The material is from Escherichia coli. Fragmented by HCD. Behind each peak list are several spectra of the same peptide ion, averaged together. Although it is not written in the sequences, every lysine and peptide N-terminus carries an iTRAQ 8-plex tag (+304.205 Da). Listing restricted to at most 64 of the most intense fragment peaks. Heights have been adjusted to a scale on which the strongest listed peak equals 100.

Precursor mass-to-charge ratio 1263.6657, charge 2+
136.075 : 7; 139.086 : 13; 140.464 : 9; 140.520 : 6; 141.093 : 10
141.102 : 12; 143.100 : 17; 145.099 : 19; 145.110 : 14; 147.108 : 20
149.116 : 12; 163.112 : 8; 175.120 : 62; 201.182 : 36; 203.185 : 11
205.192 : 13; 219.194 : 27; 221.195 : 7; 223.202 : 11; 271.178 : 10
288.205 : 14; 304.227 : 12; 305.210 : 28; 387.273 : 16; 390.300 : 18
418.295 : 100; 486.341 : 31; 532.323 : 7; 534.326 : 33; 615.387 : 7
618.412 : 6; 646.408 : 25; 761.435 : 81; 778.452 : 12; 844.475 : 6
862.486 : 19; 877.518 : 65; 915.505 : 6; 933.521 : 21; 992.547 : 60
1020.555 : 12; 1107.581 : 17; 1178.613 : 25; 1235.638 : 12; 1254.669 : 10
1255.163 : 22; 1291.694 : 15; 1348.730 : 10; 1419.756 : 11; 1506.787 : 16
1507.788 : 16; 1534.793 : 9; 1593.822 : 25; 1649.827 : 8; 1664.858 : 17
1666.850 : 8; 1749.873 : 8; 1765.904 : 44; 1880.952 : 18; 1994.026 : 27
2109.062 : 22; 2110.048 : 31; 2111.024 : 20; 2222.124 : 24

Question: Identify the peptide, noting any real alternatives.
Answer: LDLDTASSQLADDVYEVVLR
Estimated probability: 0.99
Competing matches: nothing close

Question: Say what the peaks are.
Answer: 136.075 -> immonium Y; 175.120 -> y1; 271.178 -> y2-NH3; 288.205 -> y2; 305.210 -> whole tag; 387.273 -> y3; 390.300 -> a1; 418.295 -> b1; 486.341 -> y4; 615.387 -> y5; 618.412 -> a3; 646.408 -> b3; 761.435 -> b4; 778.452 -> y6; 844.475 -> b5-H2O; 862.486 -> b5; 877.518 -> y7; 915.505 -> b6-H2O; 933.521 -> b6; 992.547 -> y8; 1020.555 -> b7; 1107.581 -> b8; 1178.613 -> y10; 1235.638 -> b9; 1254.669 -> precursor-H2O^2+; 1255.163 -> precursor-NH3^2+; 1291.694 -> y11; 1348.730 -> b10; 1419.756 -> b11; 1506.787 -> y13; 1507.788 -> y13 isotope; 1534.793 -> b12; 1593.822 -> y14; 1649.827 -> b13; 1664.858 -> y15; 1765.904 -> y16; 1880.952 -> y17; 1994.026 -> y18; 2109.062 -> y19; 2110.048 -> y19 isotope; 2111.024 -> y19 2nd isotope; 2222.124 -> b18-NH3

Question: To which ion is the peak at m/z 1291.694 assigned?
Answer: The identity of the m/z 1291.694 peak is y11: the last 11 residues (LADDVYEVVLR), charge 1+.

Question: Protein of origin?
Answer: Protein-export protein SecB (secB, P0AG86), residues 42 to 61.